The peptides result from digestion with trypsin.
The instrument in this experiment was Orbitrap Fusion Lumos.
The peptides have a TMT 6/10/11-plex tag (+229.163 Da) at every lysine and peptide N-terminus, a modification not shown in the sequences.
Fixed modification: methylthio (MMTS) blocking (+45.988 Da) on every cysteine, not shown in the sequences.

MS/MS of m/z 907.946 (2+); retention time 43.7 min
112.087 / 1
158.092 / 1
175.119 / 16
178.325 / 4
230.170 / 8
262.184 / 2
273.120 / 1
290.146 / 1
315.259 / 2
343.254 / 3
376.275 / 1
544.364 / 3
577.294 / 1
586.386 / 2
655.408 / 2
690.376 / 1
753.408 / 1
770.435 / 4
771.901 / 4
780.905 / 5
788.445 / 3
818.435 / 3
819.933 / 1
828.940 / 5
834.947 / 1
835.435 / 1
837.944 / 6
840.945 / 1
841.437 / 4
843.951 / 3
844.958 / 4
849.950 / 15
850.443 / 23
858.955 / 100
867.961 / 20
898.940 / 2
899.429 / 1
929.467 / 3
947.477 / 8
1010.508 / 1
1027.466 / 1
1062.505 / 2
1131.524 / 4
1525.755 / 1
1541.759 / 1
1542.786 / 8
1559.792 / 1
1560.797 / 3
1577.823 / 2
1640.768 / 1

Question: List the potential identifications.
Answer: LSRS[Phospho]DEQLSSLDR
Confidence: 98%

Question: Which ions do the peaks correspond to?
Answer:
  112.087 Imm-R-17
  158.092 y1-17
  175.119 y1
  230.170 cleaved tag
  273.120 y2-17
  290.146 y2
  315.259 a1
  343.254 b1
  577.294 y5
  586.386 b3
  655.408 b4-98
  690.376 y6
  770.435 b5-98
  771.901 b12-98(2+)
  818.435 y7
  858.955 prec-98(2+)
  898.940 prec-18(2+)
  899.429 prec-17(2+)
  929.467 y8-18
  947.477 y8
  1062.505 y9
  1131.524 y10-98
  1525.755 b11
  1542.786 b12-98
  1640.768 b12